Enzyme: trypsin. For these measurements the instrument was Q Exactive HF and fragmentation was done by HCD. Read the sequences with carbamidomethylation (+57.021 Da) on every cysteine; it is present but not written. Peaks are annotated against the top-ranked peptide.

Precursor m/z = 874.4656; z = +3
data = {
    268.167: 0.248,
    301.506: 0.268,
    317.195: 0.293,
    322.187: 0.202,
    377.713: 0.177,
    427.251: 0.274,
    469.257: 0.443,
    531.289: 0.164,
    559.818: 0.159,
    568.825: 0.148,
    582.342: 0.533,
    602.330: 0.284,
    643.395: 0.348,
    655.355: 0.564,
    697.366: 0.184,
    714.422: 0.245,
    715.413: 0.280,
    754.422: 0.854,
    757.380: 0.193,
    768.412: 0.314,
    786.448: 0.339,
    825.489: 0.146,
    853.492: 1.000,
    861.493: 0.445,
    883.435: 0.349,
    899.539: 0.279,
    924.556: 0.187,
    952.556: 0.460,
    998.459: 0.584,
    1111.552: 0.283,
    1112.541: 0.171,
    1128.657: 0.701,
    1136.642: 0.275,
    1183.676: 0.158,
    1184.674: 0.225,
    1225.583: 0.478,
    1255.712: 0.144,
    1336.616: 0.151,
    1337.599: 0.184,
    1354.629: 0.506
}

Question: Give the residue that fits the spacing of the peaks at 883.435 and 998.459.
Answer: The match is aspartate (D): gap 115.024, residue mass 115.027.

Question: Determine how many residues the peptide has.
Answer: Its length is 24 residues.

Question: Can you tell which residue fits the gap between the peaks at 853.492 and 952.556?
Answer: Between the peaks lies a gap of 99.064, matching valine (V), for which the residue mass is 99.068.

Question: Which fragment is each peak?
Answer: y2 322.187 | b8++ 377.713 | b9++ 427.251 | y3 469.257 | b12-H2O++ 568.825 | y4 582.342 | b7 655.355 | y5 697.366 | b8 754.422 | y6 768.412 | b9 853.492 | y7 883.435 | b10 952.556 | y8 998.459 | y9 1111.552 | b12-H2O 1136.642 | y10 1225.583 | y11-H2O 1336.616 | y11-NH3 1337.599 | y11 1354.629

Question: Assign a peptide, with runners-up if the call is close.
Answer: LRGAAADVVVTTIENLDDADIFFR (prob. 90%)

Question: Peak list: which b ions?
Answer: b7, b8, b9 and b10.

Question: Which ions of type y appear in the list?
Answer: y2, y3, y4, y5, y6, y7, y8, y9, y10 and y11.